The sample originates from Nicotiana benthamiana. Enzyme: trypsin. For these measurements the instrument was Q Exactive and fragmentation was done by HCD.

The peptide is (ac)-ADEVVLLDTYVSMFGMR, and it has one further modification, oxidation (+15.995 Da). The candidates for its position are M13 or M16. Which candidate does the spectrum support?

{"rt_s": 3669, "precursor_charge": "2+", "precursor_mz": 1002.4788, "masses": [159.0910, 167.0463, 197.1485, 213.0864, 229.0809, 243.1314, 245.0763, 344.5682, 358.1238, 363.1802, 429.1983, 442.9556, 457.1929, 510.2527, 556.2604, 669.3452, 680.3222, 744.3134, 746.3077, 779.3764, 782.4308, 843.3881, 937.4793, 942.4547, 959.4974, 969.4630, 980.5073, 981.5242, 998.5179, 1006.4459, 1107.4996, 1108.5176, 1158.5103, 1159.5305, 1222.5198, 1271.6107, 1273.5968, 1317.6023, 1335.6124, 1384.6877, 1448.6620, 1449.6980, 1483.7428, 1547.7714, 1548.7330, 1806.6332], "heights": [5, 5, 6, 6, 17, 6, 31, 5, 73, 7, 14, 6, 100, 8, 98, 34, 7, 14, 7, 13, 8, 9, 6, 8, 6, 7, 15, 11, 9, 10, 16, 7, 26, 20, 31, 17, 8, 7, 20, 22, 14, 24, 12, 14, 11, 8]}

The modification resides on M13; written in full, (ac)-ADEVVLLDTYVSM(ox)FGMR. The evidence from y3 at 363.1802 and y4 at 510.2527 fits M13 and not M16.

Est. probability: 0.99
Matched peaks: 363.1802 -> y3 +GMR, 510.2527 -> y4 +F, 744.3134 -> y6 +SM(ox), 843.3881 -> y7 +V, 1006.4459 -> y8 +Y, 1107.4996 -> y9 +T, 1222.5198 -> y10 +D, 1335.6124 -> y11 +L, 1547.7714 -> y13 +VL, 229.0809 -> b2 +(ac)-AD, 358.1238 -> b3 +E, 457.1929 -> b4 +V, 556.2604 -> b5 +V, 669.3452 -> b6 +L, 782.4308 -> b7 +L, 998.5179 -> b9 +DT, 680.3222 -> y6-CH4SO, 942.4547 -> y8-CH4SO, 1271.6107 -> y11-CH4SO, 1317.6023 -> y11-H2O, 1384.6877 -> y12-CH4SO, 980.5073 -> b9-H2O, 429.1983 -> a4, 245.0763 -> internal DE